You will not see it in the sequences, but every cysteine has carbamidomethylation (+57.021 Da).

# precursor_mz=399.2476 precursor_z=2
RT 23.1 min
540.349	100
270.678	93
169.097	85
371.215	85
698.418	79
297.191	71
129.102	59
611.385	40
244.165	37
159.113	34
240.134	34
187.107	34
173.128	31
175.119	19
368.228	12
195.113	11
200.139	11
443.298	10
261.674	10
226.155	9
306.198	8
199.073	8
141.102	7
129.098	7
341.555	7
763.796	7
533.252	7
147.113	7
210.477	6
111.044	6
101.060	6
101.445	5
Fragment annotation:
ion	m/z
y1-18	129.102
y1	147.113
a2	159.113
b2-18	169.097
b2	187.107
int AK	200.139
y2-18	226.155
b3-18	240.134
y2	244.165
y5^2+	270.678
int PAK	297.191
y6^2+	306.198
int APAK	368.228
y4	443.298
y5	540.349
y6	611.385
y7	698.418
Sequence: VSAPAKPK
P(correct): 0.99
Precursor mass error: -0.1 ppm | Backbone bonds with an ion: 6 of 7 | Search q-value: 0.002 | Organism: Stylophora pistillata | Order taken from the database: A5-K6

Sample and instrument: Sample organism: Stylophora pistillata. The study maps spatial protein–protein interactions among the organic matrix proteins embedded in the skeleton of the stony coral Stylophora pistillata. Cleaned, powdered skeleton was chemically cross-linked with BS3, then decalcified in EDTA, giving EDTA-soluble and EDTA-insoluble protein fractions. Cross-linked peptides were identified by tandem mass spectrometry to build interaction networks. Sample details: material: skeleton (cleaned skeletal powder); treatment: BS3 cross-linking; extract: EDTA-soluble skeletal organic matrix. Proteins were proteolysed with trypsin. Spectra were acquired on Q Exactive HF.